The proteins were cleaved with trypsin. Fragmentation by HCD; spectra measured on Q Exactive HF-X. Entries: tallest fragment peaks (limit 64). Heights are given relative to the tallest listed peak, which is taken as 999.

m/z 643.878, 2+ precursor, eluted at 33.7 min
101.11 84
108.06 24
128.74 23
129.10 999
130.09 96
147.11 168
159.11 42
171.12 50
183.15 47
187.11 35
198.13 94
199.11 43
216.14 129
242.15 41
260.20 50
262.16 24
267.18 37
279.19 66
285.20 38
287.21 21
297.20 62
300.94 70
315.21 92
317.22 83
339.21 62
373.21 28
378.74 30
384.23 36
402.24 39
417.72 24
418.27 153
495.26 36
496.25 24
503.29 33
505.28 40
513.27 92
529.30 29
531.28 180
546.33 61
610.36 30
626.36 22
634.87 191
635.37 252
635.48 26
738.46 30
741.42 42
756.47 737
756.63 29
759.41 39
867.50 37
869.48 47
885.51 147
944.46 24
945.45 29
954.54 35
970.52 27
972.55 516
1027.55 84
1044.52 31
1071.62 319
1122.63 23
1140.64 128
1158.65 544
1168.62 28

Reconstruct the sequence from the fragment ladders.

The precursor sits at m/z 643.878 with charge 2+, so the neutral mass is 1285.741 Da.

The y series goes from the C-terminus, and its starting value is water plus a proton (19.018):
y1 147.11: +128.09 = K
y2 260.20: +113.09 = L/I
y3 317.22: +57.02 = G
y4 418.27: +101.05 = T
y5 546.33: +128.06 = Q
y7 756.47: +210.14 = a gap consistent with L/I + P
y8 885.51: +129.04 = E
y9 972.55: +87.04 = S
y10 1071.62: +99.07 = V
y11 1158.65: +87.03 = S
Taking the last y ion from MH+ leaves 128.10 = K

With a proton (1.007) as the starting point, the b ladder from the N-terminus reads:
b2 216.14: +215.13 = a gap consistent with K + S
b3 315.21: +99.07 = V
b4 402.24: +87.03 = S
b5 531.28: +129.04 = E
b7 741.42: +210.14 = a gap consistent with L/I + P
b8 869.48: +128.06 = Q
b9 970.52: +101.04 = T
b10 1027.55: +57.03 = G
b11 1140.64: +113.09 = L/I
Delta mass, final b ion to full peptide (MH+ minus water): 128.10 = K

What the steps support is KSVSE[210.14]QTGLK; they leave the rest open. Mass does not tell L from I, so L stands for either.

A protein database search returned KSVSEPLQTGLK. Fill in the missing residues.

210.14: PL, 210.137 by calculation
Calculated mass 1285.724 Da; observed 1285.741 Da.

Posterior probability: 0.99
Peak identities:
mz,ion
101.11,a1+
129.10,y1-H2O+
130.09,y1-NH3+
147.11,y1+
159.11,int(SV-CO)
171.12,int(GL)
187.11,int(SV)
198.13,b2-H2O+
199.11,b2-NH3+
216.14,b2+
242.15,int(LQ)
260.20,y2+
287.21,a3+
297.20,b3-H2O+
315.21,b3+
317.22,y3+
339.21,int(PLQ)
378.74,y7++
384.23,b4-H2O+
402.24,b4+
418.27,y4+
503.29,a5+
505.28,b10-H2O++
513.27,b5-H2O+
529.30,y5-NH3+
531.28,b5+
546.33,y5+
610.36,int(PLQTGL)
634.87,precursor-H2O++
635.37,precursor-NH3++
738.46,y7-H2O+
741.42,b7+
756.47,y7+
867.50,y8-H2O+
869.48,b8+
885.51,y8+
954.54,y9-H2O+
970.52,b9+
972.55,y9+
1027.55,b10+
1071.62,y10+
1122.63,b11-H2O+
1140.64,b11+
1158.65,y11+